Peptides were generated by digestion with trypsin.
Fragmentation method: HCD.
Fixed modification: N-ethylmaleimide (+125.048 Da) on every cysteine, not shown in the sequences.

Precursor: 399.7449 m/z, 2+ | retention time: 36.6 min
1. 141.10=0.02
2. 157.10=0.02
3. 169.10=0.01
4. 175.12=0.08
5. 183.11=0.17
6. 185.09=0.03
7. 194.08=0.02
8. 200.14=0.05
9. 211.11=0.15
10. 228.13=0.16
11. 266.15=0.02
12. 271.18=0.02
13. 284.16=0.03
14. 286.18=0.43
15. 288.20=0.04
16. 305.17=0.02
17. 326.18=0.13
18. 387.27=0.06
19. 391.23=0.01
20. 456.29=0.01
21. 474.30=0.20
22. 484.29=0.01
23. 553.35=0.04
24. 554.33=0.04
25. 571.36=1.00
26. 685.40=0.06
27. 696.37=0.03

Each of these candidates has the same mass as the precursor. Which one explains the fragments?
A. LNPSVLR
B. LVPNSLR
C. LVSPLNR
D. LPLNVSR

The answer is A. The number of matched b and y ions is 8 for A, 3 for B, 2 for C and 2 for D.

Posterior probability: 0.99
Peak annotations:
m/z 157.10: int(PS-CO)
m/z 175.12: y1
m/z 185.09: int(PS)
m/z 200.14: a2
m/z 211.11: b2-NH3
m/z 228.13: b2
m/z 266.15: int(PSV-H2O)
m/z 271.18: y2-NH3
m/z 284.16: int(PSV)
m/z 286.18: y5++
m/z 288.20: y2
m/z 387.27: y3
m/z 391.23: precursor-NH3++
m/z 456.29: y4-H2O
m/z 474.30: y4
m/z 553.35: y5-H2O
m/z 554.33: y5-NH3
m/z 571.36: y5
m/z 685.40: y6